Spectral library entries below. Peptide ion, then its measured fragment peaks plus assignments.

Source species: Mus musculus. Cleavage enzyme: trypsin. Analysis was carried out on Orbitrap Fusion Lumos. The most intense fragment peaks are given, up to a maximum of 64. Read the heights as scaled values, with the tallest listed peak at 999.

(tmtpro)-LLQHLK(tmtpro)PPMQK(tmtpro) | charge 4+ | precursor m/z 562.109
• 101.071 → 131 [Q immonium]
• 110.072 → 999 [H immonium]
• 120.081 → 120
• 136.076 → 31
• 158.094 → 26
• 173.151 → 37
• 175.120 → 93
• 201.109 → 35 [internal-PM-CO]
• 221.106 → 27
• 223.158 → 31 [internal-HL-CO]
• 229.104 → 31 [internal-PM]
• 230.171 → 159
• 233.182 → 37
• 251.153 → 33 [internal-HL]
• 305.216 → 387 [intact tag]
• 323.226 → 151
• 376.253 → 40
• 379.214 → 25
• 384.763 → 42
• 388.290 → 257
• 390.244 → 29 [b4-NH3++]
• 390.310 → 125 [a1]
• 398.756 → 118 [b4++]
• 404.245 → 44 [y4++]
• 418.301 → 449 [b1]
• 447.970 → 27 [b6+++]
• 451.323 → 172 [y1]
• 452.768 → 155 [y5++]
• 454.217 → 38 [internal-PPMQ]
• 461.305 → 153
• 472.226 → 25
• 489.338 → 73
• 490.291 → 51
• 505.333 → 73
• 530.376 → 39
• 531.386 → 287 [b2]
• 534.359 → 26
• 540.305 → 33
• 546.403 → 40
• 548.417 → 52
• 558.363 → 34
• 574.394 → 26
• 579.383 → 119 [y2]
• 631.450 → 70 [a3]
• 659.445 → 652 [b3]
• 668.919 → 57 [y6++]
• 671.450 → 72 [b6++]
• 710.428 → 102 [y3]
• 748.421 → 47
• 749.406 → 99
• 750.406 → 100
• 765.516 → 36
• 768.514 → 43 [a4]
• 796.503 → 122 [b4]
• 797.519 → 31
• 807.473 → 163 [y4]
• 904.529 → 211 [y5]
• 909.599 → 36
• 926.626 → 37
• 962.560 → 43
• 967.552 → 96
• 968.559 → 134
• 1181.742 → 40
• 1186.785 → 28
Match confidence: secure, 99%

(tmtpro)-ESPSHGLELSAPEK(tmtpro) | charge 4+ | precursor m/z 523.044
• 102.056 → 100 [E immonium]
• 110.072 → 565 [H immonium]
• 115.087 → 68
• 120.081 → 153
• 136.076 → 385
• 149.046 → 100
• 175.120 → 138
• 199.109 → 232 [internal-PE-CO]
• 226.121 → 105
• 227.105 → 97 [internal-PE]
• 230.171 → 275
• 278.185 → 136
• 283.051 → 105
• 301.061 → 325
• 303.059 → 135
• 305.216 → 269 [intact tag]
• 323.227 → 287
• 339.213 → 560 [y3++]
• 348.973 → 89
• 388.291 → 103
• 398.717 → 96
• 407.724 → 196
• 408.230 → 67
• 412.718 → 127 [b5-H2O++]
• 418.301 → 183
• 421.723 → 126 [b5++]
• 433.278 → 189
• 434.260 → 140 [b1]
• 436.236 → 132
• 441.228 → 238 [b6-H2O++]
• 450.233 → 657 [b6++]
• 450.317 → 76
• 451.244 → 68
• 451.323 → 999 [y1]
• 483.774 → 71
• 492.778 → 304
• 497.770 → 144 [b7-H2O++]
• 501.956 → 258
• 504.309 → 109
• 506.775 → 359 [b7++]
• 508.345 → 89
• 521.293 → 131 [b2]
• 555.362 → 125
• 557.299 → 147
• 562.300 → 168
• 562.349 → 119 [y2-H2O]
• 571.297 → 663 [b8++]
• 580.364 → 760 [y2]
• 607.332 → 75
• 614.385 → 138
• 623.373 → 71
• 627.840 → 155 [b9++]
• 632.370 → 90
• 662.347 → 245 [b10-H2O++]
• 671.865 → 65
• 674.373 → 110
• 674.871 → 206
• 677.420 → 270 [y3]
• 705.382 → 115 [b4]
• 706.416 → 105
• 790.429 → 72
• 888.526 → 85
• 889.543 → 142
• 890.508 → 70
Match confidence: secure, 99%